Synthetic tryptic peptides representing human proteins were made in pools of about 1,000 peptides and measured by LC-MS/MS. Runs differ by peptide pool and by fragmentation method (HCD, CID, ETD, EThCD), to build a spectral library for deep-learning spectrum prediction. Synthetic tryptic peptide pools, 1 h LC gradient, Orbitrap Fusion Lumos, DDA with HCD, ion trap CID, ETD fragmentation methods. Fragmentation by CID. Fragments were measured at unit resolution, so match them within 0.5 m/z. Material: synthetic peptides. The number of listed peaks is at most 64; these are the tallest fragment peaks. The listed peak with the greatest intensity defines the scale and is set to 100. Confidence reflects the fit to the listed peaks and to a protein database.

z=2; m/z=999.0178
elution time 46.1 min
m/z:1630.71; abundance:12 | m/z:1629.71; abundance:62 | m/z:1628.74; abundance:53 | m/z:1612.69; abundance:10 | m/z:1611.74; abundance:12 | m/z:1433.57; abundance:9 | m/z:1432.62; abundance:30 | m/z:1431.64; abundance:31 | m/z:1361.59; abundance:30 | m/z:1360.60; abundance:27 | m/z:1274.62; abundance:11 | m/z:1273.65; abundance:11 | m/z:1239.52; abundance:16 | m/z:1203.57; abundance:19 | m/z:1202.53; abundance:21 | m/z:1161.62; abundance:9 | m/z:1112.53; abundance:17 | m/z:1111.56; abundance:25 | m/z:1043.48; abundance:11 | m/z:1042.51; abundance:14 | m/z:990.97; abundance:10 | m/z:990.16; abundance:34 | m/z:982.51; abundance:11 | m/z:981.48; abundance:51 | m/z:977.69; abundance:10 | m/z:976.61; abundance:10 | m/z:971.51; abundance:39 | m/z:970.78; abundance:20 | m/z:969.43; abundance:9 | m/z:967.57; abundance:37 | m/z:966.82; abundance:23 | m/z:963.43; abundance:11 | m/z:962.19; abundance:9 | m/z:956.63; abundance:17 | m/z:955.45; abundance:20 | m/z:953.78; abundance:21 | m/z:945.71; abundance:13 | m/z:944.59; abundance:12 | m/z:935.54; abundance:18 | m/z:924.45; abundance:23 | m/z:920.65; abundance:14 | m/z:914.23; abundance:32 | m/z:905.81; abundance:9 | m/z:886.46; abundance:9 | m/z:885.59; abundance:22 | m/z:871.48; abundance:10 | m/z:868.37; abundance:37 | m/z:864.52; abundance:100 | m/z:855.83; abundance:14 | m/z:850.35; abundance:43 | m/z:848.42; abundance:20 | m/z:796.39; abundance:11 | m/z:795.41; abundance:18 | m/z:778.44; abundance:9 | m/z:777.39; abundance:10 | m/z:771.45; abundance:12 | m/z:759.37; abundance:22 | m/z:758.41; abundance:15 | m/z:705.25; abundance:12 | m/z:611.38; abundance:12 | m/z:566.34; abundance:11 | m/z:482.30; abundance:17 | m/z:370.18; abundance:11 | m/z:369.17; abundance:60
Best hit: VAGPQIASAC[Carbamidomethyl]GNLFELPPR
Confidence: 99%
Could also be: n/a
PTMs: carbamidomethylation on C10 | Calculated mass: 1996.0200 Da | Mass error: +0.5 ppm | Intensity explained: 45% | Observed mass: 1996.021 Da
Fragment annotation:
369.17  y3
370.18  y3 isotope
482.30  y4
566.34  b6
611.38  y5
758.41  y6
777.39  b9-H2O
795.41  b9
796.39  b9 isotope
871.48  y7
885.59  y16++
914.23  y17++
955.45  b10
990.16  prec-H2O++
1042.51  y9
1043.48  y9 isotope
1202.53  y10
1203.57  y10 isotope
1239.52  b13
1273.65  y11
1274.62  y11 isotope
1360.60  y12
1431.64  y13
1432.62  y13 isotope
1611.74  b16-NH3
1612.69  b16-NH3 isotope
1628.74  b16
1629.71  b16 isotope